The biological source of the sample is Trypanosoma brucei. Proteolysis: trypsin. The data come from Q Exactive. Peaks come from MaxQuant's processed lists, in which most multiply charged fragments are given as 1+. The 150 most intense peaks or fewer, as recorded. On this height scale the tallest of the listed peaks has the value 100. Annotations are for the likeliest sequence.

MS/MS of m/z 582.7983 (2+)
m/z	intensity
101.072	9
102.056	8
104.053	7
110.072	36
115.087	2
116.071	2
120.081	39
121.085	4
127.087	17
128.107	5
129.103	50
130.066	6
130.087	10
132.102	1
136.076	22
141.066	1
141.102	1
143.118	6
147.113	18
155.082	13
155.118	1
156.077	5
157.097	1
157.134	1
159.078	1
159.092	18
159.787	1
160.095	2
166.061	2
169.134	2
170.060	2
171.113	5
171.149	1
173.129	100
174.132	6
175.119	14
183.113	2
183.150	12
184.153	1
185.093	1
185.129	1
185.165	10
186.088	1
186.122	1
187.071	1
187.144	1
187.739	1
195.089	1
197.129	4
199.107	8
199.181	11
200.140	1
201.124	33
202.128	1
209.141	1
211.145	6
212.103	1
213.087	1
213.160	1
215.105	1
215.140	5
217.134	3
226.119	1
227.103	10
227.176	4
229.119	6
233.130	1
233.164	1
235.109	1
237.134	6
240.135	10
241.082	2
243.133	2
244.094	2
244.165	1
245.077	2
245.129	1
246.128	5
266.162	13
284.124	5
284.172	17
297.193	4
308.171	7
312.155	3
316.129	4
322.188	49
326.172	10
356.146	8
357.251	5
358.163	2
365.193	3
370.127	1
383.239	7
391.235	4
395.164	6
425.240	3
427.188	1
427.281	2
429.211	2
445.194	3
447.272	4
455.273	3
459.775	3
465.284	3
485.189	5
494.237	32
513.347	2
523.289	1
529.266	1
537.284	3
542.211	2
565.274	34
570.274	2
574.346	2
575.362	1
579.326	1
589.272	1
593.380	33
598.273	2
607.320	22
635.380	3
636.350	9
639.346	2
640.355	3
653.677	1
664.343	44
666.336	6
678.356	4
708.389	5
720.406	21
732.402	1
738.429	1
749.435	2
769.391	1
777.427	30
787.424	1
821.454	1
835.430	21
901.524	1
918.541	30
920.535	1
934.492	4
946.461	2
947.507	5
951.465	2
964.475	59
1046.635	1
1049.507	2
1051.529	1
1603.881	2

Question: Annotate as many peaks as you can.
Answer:
* 102.06 = imm(E)
* 120.08 = imm(F)
* 121.09 = imm(F) isotope
* 173.13 = a2+
* 174.13 = a2+ isotope
* 175.12 = y1+
* 183.11 = b2-H2O+
* 201.12 = b2+
* 202.13 = b2+ isotope
* 312.16 = b3-H2O+
* 322.19 = y2+
* 358.16 = int. EDL
* 445.19 = b4+
* 494.24 = y4+
* 607.32 = y5+
* 720.41 = y6+
* 835.43 = y7+
* 946.46 = y8-H2O+
* 964.48 = y8+

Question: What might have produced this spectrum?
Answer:
1. TVEDLLGDFR: firm, 99%

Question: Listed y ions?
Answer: y1, y2, y4, y5, y6, y7 and y8.

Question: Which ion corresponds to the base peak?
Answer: Peak at m/z 173.129, assigned a2+: the first 2 residues (TV), charge 1+, minus CO.

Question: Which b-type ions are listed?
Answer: b2 and b4.